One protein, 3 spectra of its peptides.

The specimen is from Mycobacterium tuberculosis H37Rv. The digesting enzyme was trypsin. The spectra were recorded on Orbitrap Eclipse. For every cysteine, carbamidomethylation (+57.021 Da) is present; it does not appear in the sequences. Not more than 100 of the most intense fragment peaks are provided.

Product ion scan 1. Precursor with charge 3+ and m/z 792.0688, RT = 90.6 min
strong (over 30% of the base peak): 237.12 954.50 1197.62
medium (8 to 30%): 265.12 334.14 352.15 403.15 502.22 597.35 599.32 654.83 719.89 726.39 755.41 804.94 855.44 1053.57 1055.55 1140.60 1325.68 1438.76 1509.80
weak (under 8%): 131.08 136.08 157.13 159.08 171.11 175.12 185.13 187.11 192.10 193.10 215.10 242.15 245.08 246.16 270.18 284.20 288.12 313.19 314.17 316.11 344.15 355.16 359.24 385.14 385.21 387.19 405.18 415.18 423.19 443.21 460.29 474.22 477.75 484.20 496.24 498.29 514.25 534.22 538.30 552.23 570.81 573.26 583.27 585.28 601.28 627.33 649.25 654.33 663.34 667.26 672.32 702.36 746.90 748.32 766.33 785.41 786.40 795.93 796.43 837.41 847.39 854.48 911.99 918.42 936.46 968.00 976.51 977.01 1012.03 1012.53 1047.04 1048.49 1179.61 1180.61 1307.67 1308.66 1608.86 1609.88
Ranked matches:
* TYSAEDVVALQGSVVEEHTLAR [0.99]
Fragment assignments: 175.12 is y1 +R, 246.16 is y2 +A, 359.24 is y3 +L, 460.29 is y4 +T, 597.35 is y5 +H, 726.39 is y6 +E, 855.44 is y7 +E, 954.50 is y8 +V, 477.75 is y8++, 1053.57 is y9 +V, 1140.60 is y10 +S, 570.81 is y10++, 1197.62 is y11 +G, 599.32 is y11++, 1325.68 is y12 +Q, 663.34 is y12++, 1438.76 is y13 +L, 719.89 is y13++, 1509.80 is y14 +A, 755.41 is y14++, 1608.86 is y15 +V, 804.94 is y15++, 854.48 is y16++ +V, 911.99 is y17++ +D, 976.51 is y18++ +E, 1012.03 is y19++ +A, 1055.55 is y20++ +S, 265.12 is b2 +TY, 352.15 is b3 +S, 423.19 is b4 +A, 552.23 is b5 +E, 667.26 is b6 +D, 766.33 is b7 +V, 1179.61 is y11-H2O, 1180.61 is y11-NH3, 1307.67 is y12-H2O, 1308.66 is y12-NH3, 654.83 is y12-NH3++, 746.90 is y14-NH3++, 795.93 is y15-H2O++, 796.43 is y15-NH3++, 968.00 is y18-NH3++, 1047.04 is y20-NH3++, 334.14 is b3-H2O, 405.18 is b4-H2O, 534.22 is b5-H2O, 649.25 is b6-H2O, 748.32 is b7-H2O, 847.39 is b8-H2O, 918.42 is b9-H2O, 237.12 is a2, 786.40 is prec-NH3+++, 131.08 is internal SA-CO, 157.13 is internal AL-CO, 159.08 is internal SA, 171.11 is internal VA, 185.13 is internal AL, 187.11 is internal SV, 215.10 is internal DV, 242.15 is internal LQ, 245.08 is internal ED, 270.18 is internal VVA, 284.20 is internal VAL, 288.12 is internal SAE, 313.19 is internal ALQ, 314.17 is internal DVV, 316.11 is internal AED, 344.15 is internal EDV, 385.21 is internal DVVA, 403.15 is internal SAED, 415.18 is internal AEDV, 443.21 is internal EDVV, 136.08 is Imm-Y, 977.01 is y18++ isotope, 1012.53 is y19++ isotope

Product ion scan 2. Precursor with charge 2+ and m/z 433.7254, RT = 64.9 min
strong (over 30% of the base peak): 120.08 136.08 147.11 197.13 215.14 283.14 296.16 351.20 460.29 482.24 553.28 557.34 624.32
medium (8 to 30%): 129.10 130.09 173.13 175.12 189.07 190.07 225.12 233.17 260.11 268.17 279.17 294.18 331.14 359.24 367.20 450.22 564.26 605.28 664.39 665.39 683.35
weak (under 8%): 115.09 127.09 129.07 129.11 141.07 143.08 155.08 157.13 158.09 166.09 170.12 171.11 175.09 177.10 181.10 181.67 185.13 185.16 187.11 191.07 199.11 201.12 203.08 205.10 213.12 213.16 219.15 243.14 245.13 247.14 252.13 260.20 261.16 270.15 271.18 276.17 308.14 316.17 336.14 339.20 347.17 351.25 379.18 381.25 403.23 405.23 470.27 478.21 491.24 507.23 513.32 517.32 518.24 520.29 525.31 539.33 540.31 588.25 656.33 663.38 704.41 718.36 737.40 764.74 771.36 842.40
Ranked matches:
* ELAAMGFK [0.99]
Fragment assignments: 147.11 is y1 +K, 294.18 is y2 +F, 351.20 is y3 +G, 482.24 is y4 +M, 553.28 is y5 +A, 624.32 is y6 +A, 737.40 is y7 +L, 243.14 is b2 +EL, 129.10 is y1-H2O, 130.09 is y1-NH3, 276.17 is y2-H2O, 225.12 is b2-H2O, 296.16 is b3-H2O, 367.20 is b4-H2O, 215.14 is a2, 115.09 is internal AA-CO, 143.08 is internal AA, 157.13 is internal LA-CO, 175.09 is internal AM-CO, 177.10 is internal GF-CO, 185.13 is internal LA, 203.08 is internal AM, 205.10 is internal GF, 260.11 is internal AMG, 331.14 is internal AAMG, 336.14 is internal MGF, 120.08 is Imm-F

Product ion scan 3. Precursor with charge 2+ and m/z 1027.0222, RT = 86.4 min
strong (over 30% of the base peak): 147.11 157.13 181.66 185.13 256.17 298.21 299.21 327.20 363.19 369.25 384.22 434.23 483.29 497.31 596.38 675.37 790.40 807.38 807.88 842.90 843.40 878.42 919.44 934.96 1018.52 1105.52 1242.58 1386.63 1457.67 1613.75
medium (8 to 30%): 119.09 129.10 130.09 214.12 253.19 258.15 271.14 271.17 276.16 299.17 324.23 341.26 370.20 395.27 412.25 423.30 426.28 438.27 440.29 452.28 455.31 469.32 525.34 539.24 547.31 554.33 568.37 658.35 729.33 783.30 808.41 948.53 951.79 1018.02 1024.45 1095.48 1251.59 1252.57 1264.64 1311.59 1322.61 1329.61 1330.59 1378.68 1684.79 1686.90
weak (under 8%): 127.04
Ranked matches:
* ALIAAGVAGSHWEDQLASEK [0.99]
Fragment assignments: 147.11 is y1 +K, 276.16 is y2 +E, 363.19 is y3 +S, 434.23 is y4 +A, 547.31 is y5 +L, 675.37 is y6 +Q, 790.40 is y7 +D, 919.44 is y8 +E, 1105.52 is y9 +W, 1242.58 is y10 +H, 1329.61 is y11 +S, 1386.63 is y12 +G, 1457.67 is y13 +A, 729.33 is y13++, 1613.75 is y15 +GV, 807.38 is y15++, 1684.79 is y16 +A, 842.90 is y16++, 878.42 is y17++ +A, 934.96 is y18++ +I, 185.13 is b2 +AL, 298.21 is b3 +I, 369.25 is b4 +A, 440.29 is b5 +A, 497.31 is b6 +G, 596.38 is b7 +V, 948.53 is b11, 1378.68 is b14 +WED, 129.10 is y1-H2O, 130.09 is y1-NH3, 258.15 is y2-H2O, 1311.59 is y11-H2O, 157.13 is a2, 341.26 is a4, 469.32 is a6, 1018.02 is prec-H2O++, 1018.52 is prec-NH3++, 256.17 is internal IAA, 807.88 is y15++ isotope, 843.40 is y16++ isotope

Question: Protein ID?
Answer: Isocitrate lyase (icl, P9WKK7).

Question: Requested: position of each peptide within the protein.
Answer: TYSAEDVVALQGSVVEEHTLAR (29-50), ALIAAGVAGSHWEDQLASEK (170-189), ELAAMGFK (335-342).

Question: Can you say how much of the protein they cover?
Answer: Sequence coverage is 12% (50 of 428 residues).